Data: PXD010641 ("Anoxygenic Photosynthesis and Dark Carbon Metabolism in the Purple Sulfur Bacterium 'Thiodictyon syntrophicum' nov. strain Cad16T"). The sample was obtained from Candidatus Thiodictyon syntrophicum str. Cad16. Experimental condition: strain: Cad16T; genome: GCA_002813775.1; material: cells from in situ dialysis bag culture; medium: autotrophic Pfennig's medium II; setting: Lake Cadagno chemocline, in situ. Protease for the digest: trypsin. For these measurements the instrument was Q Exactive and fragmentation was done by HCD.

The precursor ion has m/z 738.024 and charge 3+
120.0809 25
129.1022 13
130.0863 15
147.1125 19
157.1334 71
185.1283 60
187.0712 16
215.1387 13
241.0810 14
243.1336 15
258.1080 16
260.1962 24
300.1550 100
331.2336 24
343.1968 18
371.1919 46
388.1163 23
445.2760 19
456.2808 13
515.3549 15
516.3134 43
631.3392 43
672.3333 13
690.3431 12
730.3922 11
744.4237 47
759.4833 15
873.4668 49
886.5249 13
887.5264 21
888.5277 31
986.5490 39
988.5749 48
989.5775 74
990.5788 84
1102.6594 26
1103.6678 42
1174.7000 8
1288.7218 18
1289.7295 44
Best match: QEFLTAMEEM(ox)LELDAGQLK
Estimated confidence: 0.60
Next best: QEFLTAM(ox)EEMLELDAGQLK (0.40)
Source protein: Carrier domain-containing protein (THSYN_22965, A0A2K8UD89); Organism: Candidatus Thiodictyon
Peak annotations (top candidate):
120.0809,imm. F
129.1022,y1-H2O
130.0863,y1-NH3
147.1125,y1
241.0810,b2-NH3
258.1080,b2
260.1962,y2
300.1550,int LDA
445.2760,y4
516.3134,y5
631.3392,y6
672.3333,b6-H2O
690.3431,b6
744.4237,y7
873.4668,y8
986.5490,y9